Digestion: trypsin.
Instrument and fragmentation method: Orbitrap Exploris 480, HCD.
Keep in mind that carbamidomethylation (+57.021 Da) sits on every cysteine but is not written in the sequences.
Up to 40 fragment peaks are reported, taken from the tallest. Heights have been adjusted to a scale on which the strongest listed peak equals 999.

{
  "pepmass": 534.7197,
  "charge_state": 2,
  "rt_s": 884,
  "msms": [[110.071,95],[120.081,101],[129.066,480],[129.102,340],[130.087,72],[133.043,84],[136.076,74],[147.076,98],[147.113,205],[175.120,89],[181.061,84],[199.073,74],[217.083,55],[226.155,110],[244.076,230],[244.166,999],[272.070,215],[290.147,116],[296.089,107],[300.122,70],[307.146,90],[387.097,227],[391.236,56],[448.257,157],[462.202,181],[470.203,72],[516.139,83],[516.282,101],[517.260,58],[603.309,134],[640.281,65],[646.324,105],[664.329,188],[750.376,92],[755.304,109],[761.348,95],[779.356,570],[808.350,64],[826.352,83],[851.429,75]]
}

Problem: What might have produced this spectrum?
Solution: ECDESGFPK [99%]

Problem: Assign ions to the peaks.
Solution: y1 = 147.113 | y2 = 244.166 | y3 = 391.236 | y4 = 448.257 | y6 = 664.329 | y7 = 779.356 | y8²⁺ = 470.203 | y1-H2O = 129.102 | y1-NH3 = 130.087 | y2-H2O = 226.155 | y6-H2O = 646.324 | y7-H2O = 761.348 | b2-H2O = 272.070 | b3-H2O = 387.097 | b4-H2O = 516.139 | ES-H2O internal = 199.073 | ES internal = 217.083 | F immonium = 120.081 | C(cam) immonium = 133.043

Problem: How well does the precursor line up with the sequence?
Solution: The theoretical value, m/z 534.7188, yields a relative error of +1.7 ppm.

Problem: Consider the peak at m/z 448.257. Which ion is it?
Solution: m/z 448.257 = y4; the last 4 residues (GFPK), charge 1+.

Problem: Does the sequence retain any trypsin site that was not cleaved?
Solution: No missed sites.